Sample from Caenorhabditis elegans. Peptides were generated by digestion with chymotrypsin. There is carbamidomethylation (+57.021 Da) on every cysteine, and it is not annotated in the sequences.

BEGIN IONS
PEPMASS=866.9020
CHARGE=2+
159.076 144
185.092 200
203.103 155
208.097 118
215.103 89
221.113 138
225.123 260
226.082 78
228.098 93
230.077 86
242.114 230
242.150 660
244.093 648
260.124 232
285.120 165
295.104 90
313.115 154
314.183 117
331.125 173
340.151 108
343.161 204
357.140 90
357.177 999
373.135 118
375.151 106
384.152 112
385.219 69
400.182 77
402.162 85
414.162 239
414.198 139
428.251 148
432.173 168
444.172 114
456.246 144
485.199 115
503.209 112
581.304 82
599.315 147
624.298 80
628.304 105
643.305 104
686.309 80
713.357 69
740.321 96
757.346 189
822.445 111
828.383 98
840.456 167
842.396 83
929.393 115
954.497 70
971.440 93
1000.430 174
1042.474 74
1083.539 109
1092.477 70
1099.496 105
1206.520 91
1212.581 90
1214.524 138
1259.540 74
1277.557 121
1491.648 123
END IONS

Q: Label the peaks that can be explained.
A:
221.113 → y2 +TT
1092.477 → y11
1206.520 → y12 +N
1277.557 → y13 +A
1491.648 → y15 +DV
242.150 → b2 +IQ
357.177 → b3 +D
456.246 → b4 +V
840.456 → b8
954.497 → b9 +N
1083.539 → b10 +E
1212.581 → b11 +E
203.103 → y2-H2O
260.124 → y3-H2O
375.151 → y4-H2O
432.173 → y5-H2O
503.209 → y6-H2O
1259.540 → y13-H2O
225.123 → b2-NH3
340.151 → b3-NH3
624.298 → b6-NH3
822.445 → b8-H2O
428.251 → a4
159.076 → internal GT
215.103 → internal DV
230.077 → internal GDG
244.093 → internal QD
314.183 → internal ANK
331.125 → internal GDGT
343.161 → internal QDV
373.135 → internal NEE
385.219 → internal ANKA
400.182 → internal DVAN
414.198 → internal QDVA
444.172 → internal ANEE

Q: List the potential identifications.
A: {"IQDVANKANEEAGDGTT": "99%"}

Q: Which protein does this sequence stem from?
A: Chaperonin homolog Hsp-60, mitochondrial (hsp-60, P50140), residues 89 to 105.